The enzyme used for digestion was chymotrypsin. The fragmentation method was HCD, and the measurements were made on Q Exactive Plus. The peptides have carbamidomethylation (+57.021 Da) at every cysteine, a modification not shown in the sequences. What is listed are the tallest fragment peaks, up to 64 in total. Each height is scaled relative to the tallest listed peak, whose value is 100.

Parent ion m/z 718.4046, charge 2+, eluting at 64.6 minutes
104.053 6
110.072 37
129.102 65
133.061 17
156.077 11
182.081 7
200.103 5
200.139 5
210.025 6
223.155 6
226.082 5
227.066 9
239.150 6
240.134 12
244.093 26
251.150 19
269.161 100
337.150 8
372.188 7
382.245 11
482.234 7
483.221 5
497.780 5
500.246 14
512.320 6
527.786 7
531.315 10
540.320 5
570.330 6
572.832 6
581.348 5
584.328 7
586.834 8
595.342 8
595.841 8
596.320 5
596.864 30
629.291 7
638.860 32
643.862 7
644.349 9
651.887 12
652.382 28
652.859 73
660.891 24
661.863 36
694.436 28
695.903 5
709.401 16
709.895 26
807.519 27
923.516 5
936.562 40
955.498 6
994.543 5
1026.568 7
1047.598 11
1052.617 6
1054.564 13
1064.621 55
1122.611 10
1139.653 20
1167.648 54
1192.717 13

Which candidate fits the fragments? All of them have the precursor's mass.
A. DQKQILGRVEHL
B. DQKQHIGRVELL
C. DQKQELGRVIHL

It's C: DQKQELGRVIHL. Matches (b and y ions) = 12 for A, 10 for B and 19 for C.

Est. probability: 99%
Peak identities: H immonium 110.072, b2-18 226.082, b2-17 227.066, b2 244.093, y2-18 251.150, y2 269.161, b3 372.188, y3 382.245, b4-18 482.234, b4-17 483.221, b4 500.246, b9(2+) 527.786, b10(2+) 584.328, y10(2+) 596.864, b5 629.291, b11-17(2+) 644.349, y11-18(2+) 651.887, y11-17(2+) 652.382, b11(2+) 652.859, y11(2+) 660.891, y6 694.436, parent-18(2+) 709.401, parent-17(2+) 709.895, y7 807.519, y8 936.562, b8 955.498, a9 1026.568, y9-17 1047.598, b9 1054.564, y9 1064.621, a10 1139.653, b10 1167.648, y10 1192.717